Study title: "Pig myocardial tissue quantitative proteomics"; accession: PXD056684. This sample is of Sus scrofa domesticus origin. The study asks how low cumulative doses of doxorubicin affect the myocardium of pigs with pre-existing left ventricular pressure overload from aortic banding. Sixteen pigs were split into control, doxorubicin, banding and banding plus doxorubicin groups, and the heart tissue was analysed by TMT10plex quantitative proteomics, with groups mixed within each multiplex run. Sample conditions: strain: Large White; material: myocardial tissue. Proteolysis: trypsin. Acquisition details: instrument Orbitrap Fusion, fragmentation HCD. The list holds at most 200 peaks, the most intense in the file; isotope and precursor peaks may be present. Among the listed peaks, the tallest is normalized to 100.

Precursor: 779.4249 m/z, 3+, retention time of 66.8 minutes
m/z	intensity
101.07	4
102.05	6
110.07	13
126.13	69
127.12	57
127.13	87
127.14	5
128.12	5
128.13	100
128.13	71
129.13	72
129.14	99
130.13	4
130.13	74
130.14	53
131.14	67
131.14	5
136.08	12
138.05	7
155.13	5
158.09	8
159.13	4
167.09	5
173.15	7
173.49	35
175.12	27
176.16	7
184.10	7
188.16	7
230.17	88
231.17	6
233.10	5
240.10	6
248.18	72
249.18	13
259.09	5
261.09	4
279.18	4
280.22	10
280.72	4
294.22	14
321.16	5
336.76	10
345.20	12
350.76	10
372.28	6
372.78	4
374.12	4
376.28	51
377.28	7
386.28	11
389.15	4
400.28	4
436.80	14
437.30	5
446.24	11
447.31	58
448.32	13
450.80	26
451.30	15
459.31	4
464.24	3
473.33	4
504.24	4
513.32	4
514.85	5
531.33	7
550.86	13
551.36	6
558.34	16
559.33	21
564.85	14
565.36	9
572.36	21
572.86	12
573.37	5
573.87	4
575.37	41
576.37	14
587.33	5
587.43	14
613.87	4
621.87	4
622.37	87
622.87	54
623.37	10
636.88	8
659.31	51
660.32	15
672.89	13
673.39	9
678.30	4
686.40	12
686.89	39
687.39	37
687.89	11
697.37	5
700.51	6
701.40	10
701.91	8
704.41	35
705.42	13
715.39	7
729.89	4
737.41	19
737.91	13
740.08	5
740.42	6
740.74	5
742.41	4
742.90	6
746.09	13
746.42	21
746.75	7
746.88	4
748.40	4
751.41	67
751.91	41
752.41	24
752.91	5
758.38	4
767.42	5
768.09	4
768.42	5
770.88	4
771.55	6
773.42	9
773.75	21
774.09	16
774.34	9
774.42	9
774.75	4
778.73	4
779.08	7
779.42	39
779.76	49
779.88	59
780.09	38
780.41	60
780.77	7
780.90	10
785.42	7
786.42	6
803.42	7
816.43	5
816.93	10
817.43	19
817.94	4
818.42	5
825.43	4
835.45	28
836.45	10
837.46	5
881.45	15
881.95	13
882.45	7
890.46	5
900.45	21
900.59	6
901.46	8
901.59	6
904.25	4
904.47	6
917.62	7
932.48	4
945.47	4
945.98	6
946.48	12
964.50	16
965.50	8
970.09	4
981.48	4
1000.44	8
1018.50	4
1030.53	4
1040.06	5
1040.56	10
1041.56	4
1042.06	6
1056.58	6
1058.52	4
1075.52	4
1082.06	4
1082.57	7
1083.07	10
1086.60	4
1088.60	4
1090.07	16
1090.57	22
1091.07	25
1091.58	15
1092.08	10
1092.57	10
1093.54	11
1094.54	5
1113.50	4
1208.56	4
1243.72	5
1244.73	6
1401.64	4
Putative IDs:
1) (+229.16)-K(+229.16)LAEK(+100.02)DEEMEQAK(+229.16), 0.90
Molecular formula: C92[13C]12H173N20[15N]3O34S; Calculated monoisotopic mass: 2335.2550 Da; Intensity explained: 64%; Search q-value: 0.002; Order taken from the database: none
Peak labels: y_1 376.28; y_2 447.31; y_3 575.37; y_4 704.41; y_5 835.45; y_6 964.50; y_7 1093.54; y_8 1208.56; b_1 587.43; b_1++ 294.22; b_2 700.51; b_2++ 350.76; b_3 771.55; b_3++ 386.28; b_4 900.59; b_4++ 450.80; b_5++ 564.85; b_6 1243.72; b_6++ 622.37; b_7++ 686.89; b_8++ 751.41; b_9++ 816.93; b_10++ 881.45; y_3-NH3 558.34; y_4-H2O 686.40; y_5-NH3 818.42; y_6-H2O 946.48; y_7-H2O 1075.52; b_8-H2O++ 742.41; b_8-NH3++ 742.90; precursor-H2O+++ 773.42; precursor-NH3+++ 773.75; precursor+++ 779.42; internal EM-CO 233.10; internal EE 259.09; internal EM 261.09; internal DEE 374.12; internal MEQ 389.15; imm Q 101.07; imm E 102.05; intact tag 230.17; tag reporter 126.13; tag reporter 127.12; tag reporter 127.13; tag reporter 127.14; tag reporter 128.12; tag reporter 128.13; tag reporter 128.13; tag reporter 129.13; tag reporter 129.14; tag reporter 130.13; tag reporter 130.13; tag reporter 130.14; tag reporter 131.14; tag reporter 131.14; intact tag M+1 231.17; y_1 M+1 377.28; y_2 M+1 448.32; b_4++ M+1 451.30; b_5++ M+1 565.36; y_3 M+1 576.37; b_6++ M+1 622.87; b_6++ M+2 623.37; b_7++ M+1 687.39; b_7++ M+2 687.89; y_4 M+1 705.42; b_8++ M+1 751.91; b_8++ M+2 752.41; b_8++ M+3 752.91; precursor-NH3+++ M+1 774.09; precursor-NH3+++ M+2 774.42; precursor+++ M+1 779.76; precursor+++ M+2 780.09; b_9++ M+1 817.43; b_9++ M+2 817.94; y_5 M+1 836.45; y_5 M+2 837.46; b_10++ M+1 881.95; b_10++ M+2 882.45; b_4 M+1 901.59; y_6 M+1 965.50; y_7 M+1 1094.54; b_6 M+1 1244.73